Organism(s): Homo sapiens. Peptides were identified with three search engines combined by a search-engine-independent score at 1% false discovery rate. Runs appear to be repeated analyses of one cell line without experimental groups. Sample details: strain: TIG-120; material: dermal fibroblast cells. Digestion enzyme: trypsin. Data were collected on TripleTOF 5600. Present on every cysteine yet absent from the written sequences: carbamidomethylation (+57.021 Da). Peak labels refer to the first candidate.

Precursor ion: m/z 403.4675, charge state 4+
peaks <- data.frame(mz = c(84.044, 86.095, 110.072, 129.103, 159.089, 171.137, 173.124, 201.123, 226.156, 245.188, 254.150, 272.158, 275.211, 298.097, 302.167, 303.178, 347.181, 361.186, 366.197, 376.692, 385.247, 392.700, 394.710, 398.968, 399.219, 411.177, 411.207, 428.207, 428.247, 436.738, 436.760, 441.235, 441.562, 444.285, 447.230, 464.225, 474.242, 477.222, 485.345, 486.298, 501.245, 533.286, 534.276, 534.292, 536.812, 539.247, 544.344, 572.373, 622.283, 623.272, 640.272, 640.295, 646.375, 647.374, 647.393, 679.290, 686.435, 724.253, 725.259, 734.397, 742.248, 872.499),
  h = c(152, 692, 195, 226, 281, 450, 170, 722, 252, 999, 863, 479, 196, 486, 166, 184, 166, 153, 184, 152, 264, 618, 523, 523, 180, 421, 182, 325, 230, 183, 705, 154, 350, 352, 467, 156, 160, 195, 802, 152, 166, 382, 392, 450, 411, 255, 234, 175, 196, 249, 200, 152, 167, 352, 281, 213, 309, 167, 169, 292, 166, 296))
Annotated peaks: y4 444.285; y5 +K 572.373; y7 +WN 872.499; y7 2+ 436.760; y9 2+ +TV 536.812; b2 +HC 298.097; b3 +L 411.177; b4 +Q 539.247; b5 +T 640.295; y1-H2O 129.103; y7-NH3 2+ 428.247; b5-H2O 622.283; b5-NH3 623.272; p-H2O 4+ 398.968; int TVWN 501.245; imm. Q-NH3 84.044; imm. L/I 86.095; imm. H 110.072; imm. W 159.089; p-H2O 4+ 13C 399.219
Suggested sequence: HCLQTVWNKPTVK (confidence 99%)
PTMs: only the fixed ones
Elemental formula: C72H115N21O19S
Monoisotopic mass: 1609.8399 Da
Mass error: +0.6 ppm
Bond coverage: 7 of 12
Species: Homo sapiens
Order not shown by the fragments: H1-C2, W7-N8, P10-K13